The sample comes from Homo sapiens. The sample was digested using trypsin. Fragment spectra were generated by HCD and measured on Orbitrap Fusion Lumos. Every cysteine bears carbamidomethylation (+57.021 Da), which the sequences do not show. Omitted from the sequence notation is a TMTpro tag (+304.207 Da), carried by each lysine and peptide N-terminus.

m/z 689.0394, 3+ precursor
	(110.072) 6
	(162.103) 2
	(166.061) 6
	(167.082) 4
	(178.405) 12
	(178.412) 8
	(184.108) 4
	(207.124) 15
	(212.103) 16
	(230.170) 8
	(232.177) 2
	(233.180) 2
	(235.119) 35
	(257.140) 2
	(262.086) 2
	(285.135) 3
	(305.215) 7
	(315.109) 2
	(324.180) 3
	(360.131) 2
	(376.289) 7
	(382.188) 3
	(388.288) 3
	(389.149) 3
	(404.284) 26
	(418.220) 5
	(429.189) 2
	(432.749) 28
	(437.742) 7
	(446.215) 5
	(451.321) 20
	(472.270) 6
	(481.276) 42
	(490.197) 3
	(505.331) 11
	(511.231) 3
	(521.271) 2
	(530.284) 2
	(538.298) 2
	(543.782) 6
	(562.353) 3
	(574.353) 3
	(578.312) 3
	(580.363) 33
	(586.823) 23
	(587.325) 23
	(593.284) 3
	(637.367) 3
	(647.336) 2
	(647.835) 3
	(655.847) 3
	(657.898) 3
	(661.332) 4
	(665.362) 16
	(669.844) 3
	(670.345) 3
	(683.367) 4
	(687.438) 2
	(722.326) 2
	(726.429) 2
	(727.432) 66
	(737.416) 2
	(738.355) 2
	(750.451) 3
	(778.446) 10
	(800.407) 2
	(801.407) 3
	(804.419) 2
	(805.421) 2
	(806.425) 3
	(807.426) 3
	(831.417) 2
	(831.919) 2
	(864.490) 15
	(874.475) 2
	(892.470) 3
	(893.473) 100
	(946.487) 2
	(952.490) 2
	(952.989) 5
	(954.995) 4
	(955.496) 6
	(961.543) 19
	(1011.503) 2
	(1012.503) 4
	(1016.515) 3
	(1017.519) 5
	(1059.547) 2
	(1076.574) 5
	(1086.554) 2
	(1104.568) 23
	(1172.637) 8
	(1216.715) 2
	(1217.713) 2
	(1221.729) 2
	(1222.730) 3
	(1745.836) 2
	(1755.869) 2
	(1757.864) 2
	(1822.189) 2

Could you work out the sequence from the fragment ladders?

The precursor's neutral mass is 2064.096 Da, given m/z 689.0394 and charge 3+.

Starting from water plus a proton (19.018), the y series reads from the C-terminus:
y1 451.321: +432.303 = K(+304.21)
y2 580.363: +129.042 = E
y3 727.432: +147.069 = F
y4 864.490: +137.058 = H
y5 961.543: +97.053 = P
y7 1172.637: +211.094 = tentatively N + P, order unknown
Gap from the last y ion to MH+: 892.47 = a gap of unknown composition

b ions: N-terminus first, starting mass one proton (1.007):
b1 404.284: +403.277 = V with the terminal +304.21
b2 505.331: +101.047 = T
b3 665.362: +160.031 = C(+57.02)
b4 778.446: +113.084 = L/I
b5 893.473: +115.027 = D
b7 1104.568: +211.095 = tentatively N + P, order unknown

Combined: VTCLD{211.095}PHFEK. These steps give only the mass of each gap. Each L may be isoleucine.

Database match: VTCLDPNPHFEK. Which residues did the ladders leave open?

- PN: calculated 211.096, observed 211.095
Total: 2064.096 Da calculated, 2064.096 Da from the precursor.

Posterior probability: 99%
Marked peaks:
110.072 immonium H
184.108 int. PN-CO
207.124 int. PH-CO
212.103 int. PN
235.119 int. PH
257.140 int. HF-CO
262.086 int. TC
285.135 int. HF
305.215 whole tag
376.289 a1
382.188 int. PHF
389.149 int. CLD
404.284 b1
432.749 y4 2+
446.215 int. PNPH
451.321 y1
472.270 y5-H2O 2+
481.276 y5 2+
490.197 int. TCLD
505.331 b2
511.231 int. PHFE
538.298 y6 2+
562.353 y2-H2O
578.312 y7-NH3 2+
580.363 y2
586.823 y7 2+
587.325 y7 2+ isotope
593.284 int. PNPHF
637.367 a3
661.332 b9-NH3 2+
665.362 b3
669.844 b9 2+
670.345 b9 2+ isotope
683.367 parent-NH3 3+
722.326 int. PNPHFE
727.432 y3
750.451 a4
778.446 b4
831.417 y11 2+
831.919 y11 2+ isotope
864.490 y4
893.473 b5
961.543 y5
1076.574 a7
1086.554 b7-H2O
1104.568 b7
1172.637 y7